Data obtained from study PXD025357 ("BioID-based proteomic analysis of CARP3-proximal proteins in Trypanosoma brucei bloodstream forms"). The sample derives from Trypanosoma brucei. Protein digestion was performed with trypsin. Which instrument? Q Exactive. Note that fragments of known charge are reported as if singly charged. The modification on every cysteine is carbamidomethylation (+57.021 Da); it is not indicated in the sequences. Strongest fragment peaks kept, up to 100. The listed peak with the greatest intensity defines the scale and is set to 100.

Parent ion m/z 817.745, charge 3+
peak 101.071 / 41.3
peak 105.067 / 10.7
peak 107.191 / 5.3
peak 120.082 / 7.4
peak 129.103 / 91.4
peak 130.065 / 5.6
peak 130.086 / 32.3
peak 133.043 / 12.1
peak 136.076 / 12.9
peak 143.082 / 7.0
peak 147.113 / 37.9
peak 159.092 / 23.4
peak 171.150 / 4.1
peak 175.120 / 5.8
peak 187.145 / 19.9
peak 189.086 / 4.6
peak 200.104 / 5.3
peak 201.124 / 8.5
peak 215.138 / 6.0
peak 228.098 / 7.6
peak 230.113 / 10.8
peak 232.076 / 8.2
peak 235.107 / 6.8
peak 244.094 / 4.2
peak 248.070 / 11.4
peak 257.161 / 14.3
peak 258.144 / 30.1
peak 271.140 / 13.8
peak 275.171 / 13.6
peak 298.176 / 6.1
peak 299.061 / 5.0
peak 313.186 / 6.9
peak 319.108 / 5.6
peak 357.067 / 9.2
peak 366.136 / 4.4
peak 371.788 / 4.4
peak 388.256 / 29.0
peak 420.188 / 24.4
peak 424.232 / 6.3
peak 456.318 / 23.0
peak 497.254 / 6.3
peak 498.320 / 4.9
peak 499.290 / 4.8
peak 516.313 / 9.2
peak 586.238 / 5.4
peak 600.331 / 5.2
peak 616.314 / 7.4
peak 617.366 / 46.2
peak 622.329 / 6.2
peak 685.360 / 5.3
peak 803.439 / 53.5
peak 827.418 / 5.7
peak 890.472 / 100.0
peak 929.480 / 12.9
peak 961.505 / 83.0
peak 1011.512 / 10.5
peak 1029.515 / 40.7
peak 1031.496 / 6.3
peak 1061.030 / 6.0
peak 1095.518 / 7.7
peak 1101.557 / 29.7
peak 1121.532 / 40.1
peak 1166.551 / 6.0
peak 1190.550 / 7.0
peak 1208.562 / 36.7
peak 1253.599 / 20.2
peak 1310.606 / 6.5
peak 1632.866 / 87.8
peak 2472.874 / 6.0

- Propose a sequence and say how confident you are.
    LKGVGADADTTLTSCASWTQLQK - 0.99

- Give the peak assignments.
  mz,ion
147.113,y1 +K
275.171,y2 +Q
388.256,y3 +L
516.313,y4 +Q
617.366,y5 +T
803.439,y6 +W
890.472,y7 +S
961.505,y8 +A
1121.532,y9 +C
1208.562,y10 +S
827.418,b9
1029.515,b11 +TT
622.329,b13++ +LT
129.103,y1-H2O
130.086,y1-NH3
257.161,y2-H2O
258.144,y2-NH3
499.290,y4-NH3
600.331,y5-NH3
1190.550,y10-H2O
1011.512,b11-H2O
187.145,internal TL-CO
189.086,internal TS
215.138,internal TL
230.113,internal TQ
232.076,internal CA
244.094,internal GAD
248.070,internal SC
319.108,internal SCA
101.071,immonium Q
133.043,immonium C(cam)
159.092,immonium W

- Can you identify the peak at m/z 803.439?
  The peak at m/z 803.439 is assigned to y6, which represents the last 6 residues (WTQLQK), charge 1+.

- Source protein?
  Glucose-6-phosphate isomerase, glycosomal (PGI, P13377), residues 39 to 61.